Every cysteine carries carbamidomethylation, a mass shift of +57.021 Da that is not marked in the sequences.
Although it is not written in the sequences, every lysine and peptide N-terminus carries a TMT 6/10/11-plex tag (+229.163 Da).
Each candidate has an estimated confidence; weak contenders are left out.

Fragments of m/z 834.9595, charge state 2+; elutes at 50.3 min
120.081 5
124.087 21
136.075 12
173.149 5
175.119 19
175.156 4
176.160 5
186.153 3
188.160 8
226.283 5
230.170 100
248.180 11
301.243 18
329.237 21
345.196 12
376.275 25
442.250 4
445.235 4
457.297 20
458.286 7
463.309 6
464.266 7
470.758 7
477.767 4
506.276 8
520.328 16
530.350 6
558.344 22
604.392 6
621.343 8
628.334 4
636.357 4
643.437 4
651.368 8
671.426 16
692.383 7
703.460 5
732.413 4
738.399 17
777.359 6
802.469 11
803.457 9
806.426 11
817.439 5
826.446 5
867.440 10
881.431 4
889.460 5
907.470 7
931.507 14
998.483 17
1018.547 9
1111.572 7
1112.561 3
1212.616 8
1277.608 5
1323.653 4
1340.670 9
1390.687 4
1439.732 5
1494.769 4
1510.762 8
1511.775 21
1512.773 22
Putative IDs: {"VQTIMESMGSK": 0.99}
PTMs: only the fixed ones | Formula: C65[13C]8H127N15[15N]2O22S2 | Share of listed intensity explained: 55% | Cleavages seen: 10 of 10 | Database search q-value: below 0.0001 | Protein match: ATPase PAAT (PAAT, Q9H8K7) | Position in protein: 189-199 | Species: Homo sapiens | Measured neutral mass: 1667.904 Da | Residues whose order the peaks leave open: none
Peak annotations: 376.28 -> y1 | 463.31 -> y2 | 520.33 -> y3 | 651.37 -> y4 | 738.40 -> y5 | 867.44 -> y6 | 998.48 -> y7 | 1111.57 -> y8 | 1212.62 -> y9 | 1340.67 -> y10 | 329.24 -> b1 | 457.30 -> b2 | 558.34 -> b3 | 671.43 -> b4 | 802.47 -> b5 | 931.51 -> b6 | 1018.55 -> b7 | 1323.65 -> y10-NH3 | 301.24 -> a1 | 530.35 -> a3 | 643.44 -> a4 | 826.45 -> precursor-NH3^2+ | 230.17 -> cleaved tag

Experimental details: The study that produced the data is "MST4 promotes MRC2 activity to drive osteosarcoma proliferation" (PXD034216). The material is from Homo sapiens. The sample: strain: SaOS-2; material: osteosarcoma cells; tmt mix: MST4 overexpression and empty vector control, three replicates each. The peptides come from proteins digested with trypsin. Fragment spectra were generated by HCD and measured on Orbitrap Fusion.